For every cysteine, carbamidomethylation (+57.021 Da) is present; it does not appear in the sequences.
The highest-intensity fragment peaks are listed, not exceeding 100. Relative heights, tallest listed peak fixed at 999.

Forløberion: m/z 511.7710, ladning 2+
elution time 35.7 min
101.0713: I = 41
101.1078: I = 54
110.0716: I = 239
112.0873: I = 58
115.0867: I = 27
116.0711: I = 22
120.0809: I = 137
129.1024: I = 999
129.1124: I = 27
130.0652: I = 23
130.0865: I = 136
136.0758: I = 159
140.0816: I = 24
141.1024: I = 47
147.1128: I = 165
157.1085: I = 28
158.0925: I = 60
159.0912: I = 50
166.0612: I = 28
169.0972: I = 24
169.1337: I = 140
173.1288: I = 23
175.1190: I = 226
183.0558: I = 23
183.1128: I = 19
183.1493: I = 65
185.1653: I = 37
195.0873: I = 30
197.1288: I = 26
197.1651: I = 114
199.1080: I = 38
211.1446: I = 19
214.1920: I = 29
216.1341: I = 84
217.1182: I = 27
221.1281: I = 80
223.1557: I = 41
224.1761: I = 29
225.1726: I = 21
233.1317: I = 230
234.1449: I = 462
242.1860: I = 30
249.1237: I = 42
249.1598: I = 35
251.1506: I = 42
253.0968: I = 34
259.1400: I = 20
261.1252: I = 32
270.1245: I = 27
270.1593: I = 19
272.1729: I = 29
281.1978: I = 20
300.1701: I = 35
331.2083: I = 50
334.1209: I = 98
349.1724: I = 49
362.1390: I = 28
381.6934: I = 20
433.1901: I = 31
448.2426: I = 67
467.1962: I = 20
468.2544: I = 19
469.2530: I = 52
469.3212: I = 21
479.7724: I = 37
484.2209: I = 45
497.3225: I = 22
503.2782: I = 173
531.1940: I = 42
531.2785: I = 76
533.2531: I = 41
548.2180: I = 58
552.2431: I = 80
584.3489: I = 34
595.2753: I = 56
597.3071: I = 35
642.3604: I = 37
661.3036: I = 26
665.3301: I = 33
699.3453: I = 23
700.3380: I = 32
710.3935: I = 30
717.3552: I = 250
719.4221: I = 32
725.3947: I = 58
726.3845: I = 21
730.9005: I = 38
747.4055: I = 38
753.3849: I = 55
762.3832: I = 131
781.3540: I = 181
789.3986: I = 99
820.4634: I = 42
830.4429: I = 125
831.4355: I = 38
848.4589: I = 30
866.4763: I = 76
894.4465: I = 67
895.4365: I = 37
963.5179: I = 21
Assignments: 101.1078 a1 | 129.1024 y1-H2O | 130.0865 y1-NH3 | 147.1128 y1 | 159.0912 immonium W | 214.1920 a2 | 216.1341 y2-H2O | 217.1182 y2-NH3 | 224.1761 b2-H2O | 234.1449 y2 | 242.1860 b2 | 349.1724 y3 | 362.1390 internal-M(+15.99)VD | 433.1901 internal-WM(+15.99)V | 448.2426 y4 | 479.7724 p-CH4SO(2+) | 531.2785 y5-CH4SO | 548.2180 internal-WM(+15.99)VD | 595.2753 y5 | 717.3552 y6-CH4SO | 725.3947 b6-CH4SO | 781.3540 y6 | 789.3986 b6 | 830.4429 y7-CH4SO | 894.4465 y7
Candidate: KIWM(+15.99)VDSK
Match probability: 0.99
Modified residues: oxidation on M4; Molecular formula: C46H75N11O13S; Precursor mass error: +0.8 ppm; Explained intensity: 45%; Backbone bonds with an ion: 7 of 7; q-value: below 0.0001; Species: Homo sapiens; Precursor neutral mass: 1021.527 Da
Further peaks fit a co-eluting peptide: RLNISYTR/2 at m/z 511.79, with 175.1190 y1 | 497.3225 b4 | 584.3489 b5 | 753.3849 y6 | 848.4589 b7 | 866.4763 y7

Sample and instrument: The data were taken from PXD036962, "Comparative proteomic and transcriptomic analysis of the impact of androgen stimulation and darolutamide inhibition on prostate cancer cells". The sample derives from Homo sapiens. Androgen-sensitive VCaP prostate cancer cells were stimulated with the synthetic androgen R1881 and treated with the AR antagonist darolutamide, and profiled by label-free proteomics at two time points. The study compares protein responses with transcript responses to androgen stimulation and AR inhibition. Recorded for this sample: strain: VCaP; material: prostate cancer cell line. The proteins were cleaved with trypsin. Precursors were fragmented using HCD; instrument: Q Exactive Plus.